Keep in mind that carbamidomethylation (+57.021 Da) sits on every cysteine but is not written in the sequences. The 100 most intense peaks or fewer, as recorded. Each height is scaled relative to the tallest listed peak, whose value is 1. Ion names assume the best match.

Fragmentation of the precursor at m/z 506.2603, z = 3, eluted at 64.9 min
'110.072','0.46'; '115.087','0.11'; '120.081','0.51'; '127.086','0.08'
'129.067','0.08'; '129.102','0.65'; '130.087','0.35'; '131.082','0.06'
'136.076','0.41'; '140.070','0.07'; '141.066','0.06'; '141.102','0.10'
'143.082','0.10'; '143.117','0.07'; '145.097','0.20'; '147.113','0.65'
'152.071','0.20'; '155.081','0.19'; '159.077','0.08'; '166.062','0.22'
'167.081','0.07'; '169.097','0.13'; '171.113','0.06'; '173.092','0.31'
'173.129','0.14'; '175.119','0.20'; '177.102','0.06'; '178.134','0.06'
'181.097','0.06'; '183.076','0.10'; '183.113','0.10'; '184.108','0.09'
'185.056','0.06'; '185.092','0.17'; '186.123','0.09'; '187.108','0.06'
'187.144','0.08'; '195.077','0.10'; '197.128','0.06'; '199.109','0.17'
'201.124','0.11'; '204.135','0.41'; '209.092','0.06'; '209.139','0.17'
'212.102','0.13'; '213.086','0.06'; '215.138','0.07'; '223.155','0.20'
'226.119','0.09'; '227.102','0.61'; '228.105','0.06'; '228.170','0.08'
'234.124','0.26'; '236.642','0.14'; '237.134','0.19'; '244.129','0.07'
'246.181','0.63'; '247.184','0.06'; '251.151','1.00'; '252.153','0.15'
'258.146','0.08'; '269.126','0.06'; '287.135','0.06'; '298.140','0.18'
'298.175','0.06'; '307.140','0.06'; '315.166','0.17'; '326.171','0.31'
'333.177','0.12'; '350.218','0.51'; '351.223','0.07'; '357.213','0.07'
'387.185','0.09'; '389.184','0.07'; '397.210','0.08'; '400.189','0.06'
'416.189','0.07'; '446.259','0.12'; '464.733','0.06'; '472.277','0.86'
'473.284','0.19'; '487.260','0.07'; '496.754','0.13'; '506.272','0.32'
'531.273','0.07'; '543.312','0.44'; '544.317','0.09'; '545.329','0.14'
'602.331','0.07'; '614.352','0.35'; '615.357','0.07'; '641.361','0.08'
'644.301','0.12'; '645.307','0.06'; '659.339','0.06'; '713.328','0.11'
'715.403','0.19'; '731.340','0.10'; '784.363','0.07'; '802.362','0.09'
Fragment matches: -
Possible peptides: not identified
Observed mass: 1515.759 Da

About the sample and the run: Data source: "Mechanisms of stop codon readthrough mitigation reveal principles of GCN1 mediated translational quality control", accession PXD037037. The study's record names Caenorhabditis elegans and Homo sapiens. Protein digestion was performed with trypsin. Spectra were recorded on Q Exactive HF using HCD fragmentation.